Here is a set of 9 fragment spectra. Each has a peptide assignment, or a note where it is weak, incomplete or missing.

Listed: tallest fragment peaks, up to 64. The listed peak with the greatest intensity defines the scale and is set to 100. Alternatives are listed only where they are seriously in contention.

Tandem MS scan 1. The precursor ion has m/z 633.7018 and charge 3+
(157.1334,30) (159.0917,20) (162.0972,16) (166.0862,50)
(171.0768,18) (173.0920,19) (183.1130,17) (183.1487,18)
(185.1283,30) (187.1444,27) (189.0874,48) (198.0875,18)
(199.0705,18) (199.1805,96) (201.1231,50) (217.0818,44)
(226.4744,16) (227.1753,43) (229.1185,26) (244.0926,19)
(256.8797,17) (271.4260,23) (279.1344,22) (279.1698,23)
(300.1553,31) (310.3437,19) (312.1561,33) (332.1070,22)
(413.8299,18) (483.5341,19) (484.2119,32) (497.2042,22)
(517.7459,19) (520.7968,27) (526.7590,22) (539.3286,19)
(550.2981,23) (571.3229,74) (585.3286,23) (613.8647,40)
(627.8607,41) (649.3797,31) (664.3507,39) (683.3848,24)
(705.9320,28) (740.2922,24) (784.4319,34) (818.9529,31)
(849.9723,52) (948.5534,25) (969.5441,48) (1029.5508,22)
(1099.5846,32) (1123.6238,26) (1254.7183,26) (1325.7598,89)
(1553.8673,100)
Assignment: IIGDRQTGKTAIAIDTII
Match probability: 0.90
Could also be: n/a
Fragment matches: b(15) = 1553.8673, a(2) = 199.1805, b(13) = 1325.7598, b(11)(2+) = 571.3229, b(9) = 969.5441, b(2) = 227.1753, b(12)(2+) = 627.8607, b(7) = 784.4319, b(16)-H2O(2+) = 818.9529, internal-AID = 300.1553, b(11)-H2O = 1123.6238, b(12) = 1254.7183, b(6) = 683.3848

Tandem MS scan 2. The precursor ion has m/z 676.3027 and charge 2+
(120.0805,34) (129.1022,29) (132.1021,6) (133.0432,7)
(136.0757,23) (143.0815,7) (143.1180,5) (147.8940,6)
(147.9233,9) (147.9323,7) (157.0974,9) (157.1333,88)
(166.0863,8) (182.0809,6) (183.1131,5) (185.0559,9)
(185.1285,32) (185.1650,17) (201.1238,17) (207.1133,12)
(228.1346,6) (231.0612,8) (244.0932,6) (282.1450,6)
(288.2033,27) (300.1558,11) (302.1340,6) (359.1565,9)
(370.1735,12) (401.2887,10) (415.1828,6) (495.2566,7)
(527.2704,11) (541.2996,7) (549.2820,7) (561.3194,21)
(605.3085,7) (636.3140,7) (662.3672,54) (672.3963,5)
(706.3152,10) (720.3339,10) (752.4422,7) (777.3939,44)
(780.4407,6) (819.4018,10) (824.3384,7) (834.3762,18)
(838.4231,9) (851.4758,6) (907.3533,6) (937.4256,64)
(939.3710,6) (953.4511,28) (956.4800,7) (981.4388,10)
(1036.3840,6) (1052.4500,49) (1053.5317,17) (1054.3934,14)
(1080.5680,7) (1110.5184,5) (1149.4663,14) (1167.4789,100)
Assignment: ALDDC[Carbamidomethyl]DTC[Carbamidomethyl]IRL
Match probability: 0.99
Could also be: n/a
Fragment matches: y(9) = 1167.4789, a(2) = 157.1333, y(7) = 937.4256, y(5) = 662.3672, y(8) = 1052.4500, y(6) = 777.3939, b(2) = 185.1285, y(2) = 288.2033, y(4) = 561.3194, y(9)-H2O = 1149.4663, b(3) = 300.1558, y(3) = 401.2887, internal-DD = 231.0612, immonium C(cam) = 133.0432, y(1) = 132.1021, b(3)-H2O = 282.1450, b(4) = 415.1828

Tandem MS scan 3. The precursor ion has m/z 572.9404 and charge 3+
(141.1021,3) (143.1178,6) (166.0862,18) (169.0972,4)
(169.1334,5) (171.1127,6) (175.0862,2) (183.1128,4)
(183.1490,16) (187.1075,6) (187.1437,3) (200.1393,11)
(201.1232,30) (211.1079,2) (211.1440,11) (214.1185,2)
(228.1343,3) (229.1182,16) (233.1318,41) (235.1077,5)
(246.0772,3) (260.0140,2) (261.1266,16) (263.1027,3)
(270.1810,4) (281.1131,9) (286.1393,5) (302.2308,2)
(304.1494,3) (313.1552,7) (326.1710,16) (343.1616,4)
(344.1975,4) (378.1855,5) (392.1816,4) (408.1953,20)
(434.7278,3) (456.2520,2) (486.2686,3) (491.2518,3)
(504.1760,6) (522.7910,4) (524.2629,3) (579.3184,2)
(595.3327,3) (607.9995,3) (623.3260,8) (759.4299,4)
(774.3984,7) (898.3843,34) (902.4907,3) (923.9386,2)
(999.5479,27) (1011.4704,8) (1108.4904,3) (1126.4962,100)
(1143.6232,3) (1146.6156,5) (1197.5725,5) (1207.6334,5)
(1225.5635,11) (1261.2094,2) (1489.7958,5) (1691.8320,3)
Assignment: RDLTHC[Carbamidomethyl]DIDVPLDF isolated at M+1
Match probability: 0.99
Could also be: n/a
Fragment matches: b(9) = 1126.4962, b(7) = 898.3843, y(1) = 166.0862, internal-PLD = 326.1710, b(10) = 1225.5635, y(2) = 281.1131, b(8) = 1011.4704, b(5) = 623.3260, internal-C[Carbamidomethyl]DID = 504.1760, a(10) = 1197.5725, b(6)(2+) = 392.1816, y(4) = 491.2518, y(2)-H2O = 263.1027, b(9)-H2O = 1108.4904, b(4) = 486.2686, a(5) = 595.3327

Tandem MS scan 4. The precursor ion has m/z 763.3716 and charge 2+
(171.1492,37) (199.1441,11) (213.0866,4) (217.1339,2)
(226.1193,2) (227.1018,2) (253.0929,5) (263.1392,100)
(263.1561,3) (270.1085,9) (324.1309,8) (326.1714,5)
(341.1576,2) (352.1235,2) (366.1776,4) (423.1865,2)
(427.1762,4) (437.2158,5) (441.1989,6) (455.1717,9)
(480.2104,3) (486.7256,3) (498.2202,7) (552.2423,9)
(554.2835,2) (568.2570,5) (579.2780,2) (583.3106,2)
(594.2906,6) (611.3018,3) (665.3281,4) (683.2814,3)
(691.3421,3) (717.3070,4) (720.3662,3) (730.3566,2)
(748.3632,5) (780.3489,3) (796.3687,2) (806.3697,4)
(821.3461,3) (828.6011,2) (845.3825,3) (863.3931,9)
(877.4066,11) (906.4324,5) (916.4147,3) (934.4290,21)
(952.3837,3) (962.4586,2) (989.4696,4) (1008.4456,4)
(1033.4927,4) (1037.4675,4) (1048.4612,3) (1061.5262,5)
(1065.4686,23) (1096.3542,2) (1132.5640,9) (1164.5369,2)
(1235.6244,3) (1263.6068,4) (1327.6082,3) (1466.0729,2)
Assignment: VVGPDLDIHDAMPF
Match probability: 0.55
Could also be: other (prob. 0.45)
Fragment matches: y(2) = 263.1392, a(2) = 171.1492, b(2) = 199.1441, b(11) = 1132.5640, internal-HDAM = 455.1717, internal-GPD = 270.1085, internal-HDA = 324.1309, internal-PDLD = 441.1989, b(10) = 1061.5262, internal-HD = 253.0929, internal-PDL = 326.1714, internal-IHDA = 437.2158, internal-DIH = 366.1776, b(12) = 1263.6068, internal-PD = 213.0866, y(6) = 717.3070, y(12) = 1327.6082, internal-PDLDIH = 691.3421, internal-PDLDI = 554.2835

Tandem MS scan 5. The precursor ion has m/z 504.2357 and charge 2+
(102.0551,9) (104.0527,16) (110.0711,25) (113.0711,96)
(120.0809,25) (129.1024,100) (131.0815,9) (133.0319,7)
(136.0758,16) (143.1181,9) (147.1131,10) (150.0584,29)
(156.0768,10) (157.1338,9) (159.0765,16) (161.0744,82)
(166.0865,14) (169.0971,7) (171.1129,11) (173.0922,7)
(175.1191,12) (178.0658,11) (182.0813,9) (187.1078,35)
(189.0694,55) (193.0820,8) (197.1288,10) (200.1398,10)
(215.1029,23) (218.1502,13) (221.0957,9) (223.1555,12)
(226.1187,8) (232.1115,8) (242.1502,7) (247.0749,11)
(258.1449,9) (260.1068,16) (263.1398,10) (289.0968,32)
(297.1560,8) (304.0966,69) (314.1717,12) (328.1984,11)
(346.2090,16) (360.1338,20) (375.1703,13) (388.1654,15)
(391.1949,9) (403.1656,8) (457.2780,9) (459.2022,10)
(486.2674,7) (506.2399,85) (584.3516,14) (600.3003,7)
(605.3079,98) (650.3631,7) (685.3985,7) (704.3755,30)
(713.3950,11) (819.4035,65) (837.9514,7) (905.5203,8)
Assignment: GMDVVC[Carbamidomethyl]QAK
Match probability: 0.99
Could also be: n/a
Fragment matches: y(1)-H2O = 129.1024, y(5) = 605.3079, y(4) = 506.2399, a(2) = 161.0744, b(3) = 304.0966, y(7) = 819.4035, b(2) = 189.0694, internal-DV-CO = 187.1078, internal-C[Carbamidomethyl]Q = 289.0968, y(6) = 704.3755, internal-DV = 215.1029, internal-C[Carbamidomethyl]QA = 360.1338, immonium M = 104.0527, internal-VC[Carbamidomethyl] = 260.1068, y(3) = 346.2090, internal-VC[Carbamidomethyl]Q = 388.1654, y(2) = 218.1502, a(4) = 375.1703, internal-DVV = 314.1717, y(3)-H2O = 328.1984, internal-MD = 247.0749, y(1) = 147.1131, y(2)-H2O = 200.1398, internal-VC[Carbamidomethyl]QA = 459.2022, internal-VC[Carbamidomethyl]-CO = 232.1115, b(4) = 403.1656

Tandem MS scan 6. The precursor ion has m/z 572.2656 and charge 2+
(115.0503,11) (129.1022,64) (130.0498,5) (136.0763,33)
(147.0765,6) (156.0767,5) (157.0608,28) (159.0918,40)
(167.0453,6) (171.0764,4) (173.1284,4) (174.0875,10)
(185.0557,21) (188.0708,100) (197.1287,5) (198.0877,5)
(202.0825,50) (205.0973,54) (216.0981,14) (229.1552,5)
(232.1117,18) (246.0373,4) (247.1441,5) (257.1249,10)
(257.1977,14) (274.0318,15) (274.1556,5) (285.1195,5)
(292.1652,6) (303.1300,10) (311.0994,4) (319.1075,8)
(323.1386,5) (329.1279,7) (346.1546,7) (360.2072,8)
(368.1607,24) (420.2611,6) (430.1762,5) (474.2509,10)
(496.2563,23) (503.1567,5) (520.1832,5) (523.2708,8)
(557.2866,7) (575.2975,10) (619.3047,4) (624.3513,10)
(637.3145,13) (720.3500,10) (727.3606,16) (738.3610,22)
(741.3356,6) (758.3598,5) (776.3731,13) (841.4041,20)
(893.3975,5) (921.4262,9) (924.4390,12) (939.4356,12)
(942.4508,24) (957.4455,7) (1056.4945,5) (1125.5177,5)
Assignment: SNTNCKKYW
Match probability: 0.99
Could also be: n/a
Fragment matches: y(1) = 205.0973, b(2) = 202.0825, immonium W = 159.0918, immonium Y = 136.0763, y(2) = 368.1607, y(7) = 942.4508, y(3) = 496.2563, b(2)-NH3 = 185.0557, y(6) = 841.4041, internal-CK = 232.1117, y(5) = 727.3606, internal-NT = 216.0981, internal-KK = 257.1977, b(7) = 776.3731, b(8) = 939.4356, y(7)-H2O = 924.4390, y(4) = 624.3513, b(3) = 303.1300, a(2) = 174.0875, internal-NCKK = 474.2509, b(8)-H2O = 921.4262, internal-CKK = 360.2072, internal-CKKY = 523.2708, internal-TNC = 319.1075, internal-NCK = 346.1546, internal-KY = 292.1652, internal-KKY = 420.2611, internal-NT-H2O = 198.0877, b(5) = 520.1832, b(3)-H2O = 285.1195, y(8) = 1056.4945, b(7)-H2O = 758.3598, b(5)-NH3 = 503.1567

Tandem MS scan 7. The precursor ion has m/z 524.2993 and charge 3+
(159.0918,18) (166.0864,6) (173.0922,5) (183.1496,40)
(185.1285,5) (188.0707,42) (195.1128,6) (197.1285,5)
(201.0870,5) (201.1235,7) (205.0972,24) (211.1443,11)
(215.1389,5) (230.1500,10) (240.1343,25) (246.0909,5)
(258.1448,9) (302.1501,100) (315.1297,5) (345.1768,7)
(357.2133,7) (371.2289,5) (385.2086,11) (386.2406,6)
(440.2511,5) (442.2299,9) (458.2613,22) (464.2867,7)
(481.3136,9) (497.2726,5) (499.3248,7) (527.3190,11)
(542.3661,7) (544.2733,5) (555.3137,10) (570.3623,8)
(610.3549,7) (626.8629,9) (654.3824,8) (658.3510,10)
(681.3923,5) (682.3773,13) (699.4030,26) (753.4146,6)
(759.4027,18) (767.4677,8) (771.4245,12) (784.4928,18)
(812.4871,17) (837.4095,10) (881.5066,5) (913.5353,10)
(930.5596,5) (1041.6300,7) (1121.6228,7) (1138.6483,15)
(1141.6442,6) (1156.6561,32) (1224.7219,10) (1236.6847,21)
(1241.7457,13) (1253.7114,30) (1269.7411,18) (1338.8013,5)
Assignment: KEKLAEITKDLPW
Match probability: 0.99
Could also be: n/a
Fragment matches: y(2) = 302.1501, internal-LP-CO = 183.1496, b(10) = 1156.6561, b(6) = 699.4030, b(2)-H2O = 240.1343, y(1) = 205.0972, internal-ITKD = 458.2613, a(7) = 784.4928, immonium W = 159.0918, b(11) = 1269.7411, y(6) = 759.4027, b(7) = 812.4871, b(10)-H2O = 1138.6483, a(11) = 1241.7457, b(6)-NH3 = 682.3773, internal-LP = 211.1443, y(5) = 658.3510, b(8) = 913.5353, a(2) = 230.1500, b(4)-H2O = 481.3136, b(2) = 258.1448, b(11)-NH3(2+) = 626.8629, b(5) = 570.3623, internal-KDL = 357.2133, b(4) = 499.3248, b(9) = 1041.6300, a(5) = 542.3661, internal-TKD = 345.1768, b(3) = 386.2406, internal-AE = 201.0870, internal-IT-H2O = 197.1285, internal-IT = 215.1389, internal-EKL = 371.2289, internal-AE-CO = 173.0922, b(6)-H2O = 681.3923, internal-LA = 185.1285

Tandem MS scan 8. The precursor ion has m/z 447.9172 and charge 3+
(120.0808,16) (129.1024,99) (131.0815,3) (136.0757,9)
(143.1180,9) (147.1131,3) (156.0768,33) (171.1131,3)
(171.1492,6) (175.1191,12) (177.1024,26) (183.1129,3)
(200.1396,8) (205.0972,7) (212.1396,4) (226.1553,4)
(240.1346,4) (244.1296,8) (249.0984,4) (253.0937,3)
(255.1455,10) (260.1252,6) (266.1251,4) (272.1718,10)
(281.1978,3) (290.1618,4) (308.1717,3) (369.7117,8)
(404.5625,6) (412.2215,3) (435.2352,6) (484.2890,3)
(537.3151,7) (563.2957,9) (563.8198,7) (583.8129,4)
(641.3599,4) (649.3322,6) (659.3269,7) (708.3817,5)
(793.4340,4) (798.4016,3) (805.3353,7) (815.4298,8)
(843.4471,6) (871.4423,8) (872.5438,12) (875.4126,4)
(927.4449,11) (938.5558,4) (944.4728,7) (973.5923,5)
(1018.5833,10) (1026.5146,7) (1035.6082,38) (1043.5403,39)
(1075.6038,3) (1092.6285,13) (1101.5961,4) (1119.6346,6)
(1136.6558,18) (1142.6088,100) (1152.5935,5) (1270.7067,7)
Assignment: AKVVERSHYPR
Match probability: 0.99
Could also be: n/a
Fragment matches: y(9) = 1142.6088, y(8) = 1043.5403, y(1) = 175.1191, y(7)-NH3 = 927.4449, y(2)-NH3 = 255.1455, y(2) = 272.1718, immonium Y = 136.0757, y(9)-NH3(2+) = 563.2957, y(6) = 815.4298, b(2) = 200.1396, y(7) = 944.4728, y(8)-NH3 = 1026.5146, y(5) = 659.3269, y(10) = 1270.7067, y(3) = 435.2352, b(3)-H2O = 281.1978, y(6)-NH3 = 798.4016, internal-VVER = 484.2890, b(2)-NH3 = 183.1129

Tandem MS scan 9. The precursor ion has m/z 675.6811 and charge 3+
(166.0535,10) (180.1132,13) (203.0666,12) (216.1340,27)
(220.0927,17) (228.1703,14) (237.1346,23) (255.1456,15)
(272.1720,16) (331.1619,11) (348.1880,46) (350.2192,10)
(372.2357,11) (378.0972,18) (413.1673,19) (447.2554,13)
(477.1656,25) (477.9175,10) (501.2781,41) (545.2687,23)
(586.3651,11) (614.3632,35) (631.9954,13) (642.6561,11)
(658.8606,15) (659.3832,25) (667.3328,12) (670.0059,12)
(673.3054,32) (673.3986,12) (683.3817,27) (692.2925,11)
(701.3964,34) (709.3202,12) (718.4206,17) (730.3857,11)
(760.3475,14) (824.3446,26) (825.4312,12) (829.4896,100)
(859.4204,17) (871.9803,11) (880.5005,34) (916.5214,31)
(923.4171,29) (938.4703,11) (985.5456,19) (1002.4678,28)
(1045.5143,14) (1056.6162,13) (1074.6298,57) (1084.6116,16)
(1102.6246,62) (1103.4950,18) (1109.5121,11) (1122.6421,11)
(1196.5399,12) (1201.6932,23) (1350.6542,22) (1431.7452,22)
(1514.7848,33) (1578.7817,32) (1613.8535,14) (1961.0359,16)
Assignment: RSKEISKSSVVDDM[Oxidation]VKSN
Match probability: 0.99
Could also be: n/a
Fragment matches: b(7) = 829.4896, b(10) = 1102.6246, a(10) = 1074.6298, y(3) = 348.1880, b(4) = 501.2781, b(5) = 614.3632, b(6) = 701.3964, b(14)-CH4SO = 1514.7848, b(14) = 1578.7817, b(8) = 916.5214, y(8) = 923.4171, internal-SK = 216.1340, b(6)-H2O = 683.3817, y(7) = 824.3446, internal-VDDM[Oxidation] = 477.1656, b(11) = 1201.6932, b(13) = 1431.7452, b(9)-H2O = 985.5456, internal-DDM[Oxidation] = 378.0972, y(2) = 220.0927, y(8)-CH4SO = 859.4204, b(10)-H2O = 1084.6116, b(12)(2+) = 658.8606, y(10)-CH4SO = 1045.5143, y(7)-CH4SO = 760.3475, internal-VK = 228.1703, b(15)-CH4SO = 1613.8535, y(4) = 447.2554, a(6) = 673.3986, precursor-NH3(3+) = 670.0059, y(6) = 709.3202, y(2)-NH3 = 203.0666, y(11) = 1196.5399, a(5) = 586.3651, b(3) = 372.2357, y(6)-NH3 = 692.2925, b(17)-NH3(2+) = 938.4703, y(3)-NH3 = 331.1619, y(10) = 1109.5121

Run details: The biological material was derived from Caenorhabditis elegans. The proteins were cleaved with chymotrypsin.